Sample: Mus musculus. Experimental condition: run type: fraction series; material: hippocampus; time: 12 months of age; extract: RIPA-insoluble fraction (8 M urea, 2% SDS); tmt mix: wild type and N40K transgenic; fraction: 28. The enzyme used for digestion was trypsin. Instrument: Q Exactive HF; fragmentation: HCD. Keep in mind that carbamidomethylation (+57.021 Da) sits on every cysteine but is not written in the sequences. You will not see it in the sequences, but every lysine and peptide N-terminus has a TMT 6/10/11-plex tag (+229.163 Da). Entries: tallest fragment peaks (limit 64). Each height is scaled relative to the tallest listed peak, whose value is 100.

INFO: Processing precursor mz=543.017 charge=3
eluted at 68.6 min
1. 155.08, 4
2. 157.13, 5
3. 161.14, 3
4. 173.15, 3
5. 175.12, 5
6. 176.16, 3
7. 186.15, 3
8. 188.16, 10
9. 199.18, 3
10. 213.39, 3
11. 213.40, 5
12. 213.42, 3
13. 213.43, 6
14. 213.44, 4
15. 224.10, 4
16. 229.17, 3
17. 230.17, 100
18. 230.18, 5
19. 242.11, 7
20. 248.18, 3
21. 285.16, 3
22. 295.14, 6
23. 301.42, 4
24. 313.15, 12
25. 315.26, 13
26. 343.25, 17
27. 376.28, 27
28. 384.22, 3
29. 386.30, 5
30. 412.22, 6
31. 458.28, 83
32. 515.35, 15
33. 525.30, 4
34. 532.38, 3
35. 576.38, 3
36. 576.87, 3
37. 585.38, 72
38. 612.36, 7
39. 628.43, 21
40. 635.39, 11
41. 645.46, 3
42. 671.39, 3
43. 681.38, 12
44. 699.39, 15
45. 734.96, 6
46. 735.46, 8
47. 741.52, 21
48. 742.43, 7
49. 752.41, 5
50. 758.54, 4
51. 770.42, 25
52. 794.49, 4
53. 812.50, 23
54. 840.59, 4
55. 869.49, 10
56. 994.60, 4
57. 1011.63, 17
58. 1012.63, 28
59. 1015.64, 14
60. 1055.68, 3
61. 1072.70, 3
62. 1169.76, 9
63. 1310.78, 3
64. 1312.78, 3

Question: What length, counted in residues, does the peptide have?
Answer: The peptide is 11 residues long.

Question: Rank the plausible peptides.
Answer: LDPGSAVLLRK
P(correct): 0.99

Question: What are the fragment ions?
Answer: 230.17 = cleaved tag, 458.28 = b2, 585.38 = y9 2+, 376.28 = y1, 770.42 = b6, 628.43 = y3-NH3, 741.52 = y4-NH3, 343.25 = b1, 515.35 = y2-NH3, 699.39 = b5, 315.26 = a1, 313.15 = internal-PGSA, 681.38 = b5-H2O, 869.49 = b7, 1169.76 = y9, 242.11 = internal-PGS, 612.36 = b4, 742.43 = a6, 412.22 = internal-PGSAV, 752.41 = b6-H2O, 758.54 = y4, 525.30 = internal-PGSAVL, 840.59 = y5-NH3, 155.08 = internal-PG, 224.10 = internal-PGS-H2O, 1055.68 = y8-NH3, 576.87 = y9-NH3 2+, 645.46 = y3, 532.38 = y2, 671.39 = a5, 576.38 = y9-H2O 2+, 1072.70 = y8

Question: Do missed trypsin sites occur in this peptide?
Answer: 1, after R10.